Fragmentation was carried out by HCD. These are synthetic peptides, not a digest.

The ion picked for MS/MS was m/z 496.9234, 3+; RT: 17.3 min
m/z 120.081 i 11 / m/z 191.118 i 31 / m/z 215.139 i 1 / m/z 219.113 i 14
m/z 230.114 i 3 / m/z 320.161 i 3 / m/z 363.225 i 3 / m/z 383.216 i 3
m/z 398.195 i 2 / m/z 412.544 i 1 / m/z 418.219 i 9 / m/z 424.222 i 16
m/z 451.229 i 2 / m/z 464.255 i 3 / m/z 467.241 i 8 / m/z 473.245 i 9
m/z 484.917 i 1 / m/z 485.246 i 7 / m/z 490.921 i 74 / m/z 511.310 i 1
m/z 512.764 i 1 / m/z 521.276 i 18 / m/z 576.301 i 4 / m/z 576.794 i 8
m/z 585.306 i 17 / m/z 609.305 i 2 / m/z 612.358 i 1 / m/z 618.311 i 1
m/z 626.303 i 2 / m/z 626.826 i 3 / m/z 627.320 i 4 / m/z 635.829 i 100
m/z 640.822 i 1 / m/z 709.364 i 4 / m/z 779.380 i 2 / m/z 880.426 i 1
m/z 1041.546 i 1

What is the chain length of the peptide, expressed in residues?
It has 13 residues.

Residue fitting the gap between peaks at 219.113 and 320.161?
The difference is 101.048, which corresponds to threonine (T), residue mass 101.048.

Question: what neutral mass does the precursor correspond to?
1487.748 Da, from (m/z − 1.00728) × 3.

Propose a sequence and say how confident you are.
1. AFTQNSDLTKHAR (prob. 99%)

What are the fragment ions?
120.08 -> F immonium, 191.12 -> a2, 215.14 -> int LT, 219.11 -> b2, 230.11 -> int TQ, 320.16 -> b3, 363.23 -> y6 2+, 383.22 -> y3, 424.22 -> y11 3+, 464.26 -> y8 2+, 473.25 -> y12 3+, 490.92 -> prec-H2O 3+, 511.31 -> y4, 512.76 -> y9-NH3 2+, 521.28 -> y9 2+, 576.30 -> y10-H2O 2+, 576.79 -> y10-NH3 2+, 585.31 -> y10 2+, 612.36 -> y5, 626.83 -> y11-H2O 2+, 627.32 -> y11-NH3 2+, 635.83 -> y11 2+, 709.36 -> y12 2+, 1041.55 -> y9